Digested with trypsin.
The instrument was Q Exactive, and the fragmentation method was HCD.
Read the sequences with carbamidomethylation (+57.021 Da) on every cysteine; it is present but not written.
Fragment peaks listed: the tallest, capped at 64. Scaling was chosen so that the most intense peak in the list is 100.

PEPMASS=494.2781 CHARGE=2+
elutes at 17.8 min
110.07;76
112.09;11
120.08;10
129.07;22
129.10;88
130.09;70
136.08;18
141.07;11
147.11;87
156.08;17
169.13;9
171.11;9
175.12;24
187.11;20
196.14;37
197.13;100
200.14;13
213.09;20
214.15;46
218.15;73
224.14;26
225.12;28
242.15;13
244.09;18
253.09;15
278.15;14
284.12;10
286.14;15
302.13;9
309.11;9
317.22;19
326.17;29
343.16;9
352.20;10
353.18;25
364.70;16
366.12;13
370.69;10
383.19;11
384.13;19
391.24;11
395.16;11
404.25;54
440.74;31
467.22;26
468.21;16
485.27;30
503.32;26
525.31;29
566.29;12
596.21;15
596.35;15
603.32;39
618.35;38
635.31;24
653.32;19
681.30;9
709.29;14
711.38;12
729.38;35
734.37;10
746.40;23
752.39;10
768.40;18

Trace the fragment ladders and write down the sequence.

Precursor m/z = 494.2781, charge = 2+, neutral mass = 986.542 Da.

y ions, from the C-terminus, starting at water plus a proton (19.018):
y1 147.11: +128.09 = K
y2 218.15: +71.04 = A
y3 317.22: +99.07 = V
y4 404.25: +87.03 = S
y5 503.32: +99.07 = V
y6 618.35: +115.03 = D
y7 746.40: +128.05 = Q
Final y -> MH+: 241.15 = a gap that may be L/I + Q (this step gives no order)

These singly charged ions give only part of the sequence: [241.15 Da]QDVSVAK.

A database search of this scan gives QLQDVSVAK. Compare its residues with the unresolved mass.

241.15 Da is QL, whose residues add up to 241.143.
Calculated mass 986.540 Da; observed 986.542 Da.

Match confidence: secure
Matched peaks: 147.11 -> y1 +K | 218.15 -> y2 +A | 317.22 -> y3 +V | 404.25 -> y4 +S | 503.32 -> y5 +V | 618.35 -> y6 +D | 746.40 -> y7 +Q | 242.15 -> b2 +QL | 129.10 -> y1-H2O | 130.09 -> y1-NH3 | 200.14 -> y2-H2O | 729.38 -> y7-NH3 | 364.70 -> y7-H2O^2 | 224.14 -> b2-H2O | 225.12 -> b2-NH3 | 352.20 -> b3-H2O | 353.18 -> b3-NH3 | 467.22 -> b4-H2O | 468.21 -> b4-NH3 | 566.29 -> b5-H2O | 653.32 -> b6-H2O | 752.39 -> b7-H2O | 214.15 -> a2 | 485.27 -> precursor-H2O^2 | 171.11 -> internal-VA | 187.11 -> internal-VS | 244.09 -> internal-QD | 284.12 -> internal-DVS-H2O | 302.13 -> internal-DVS | 343.16 -> internal-QDV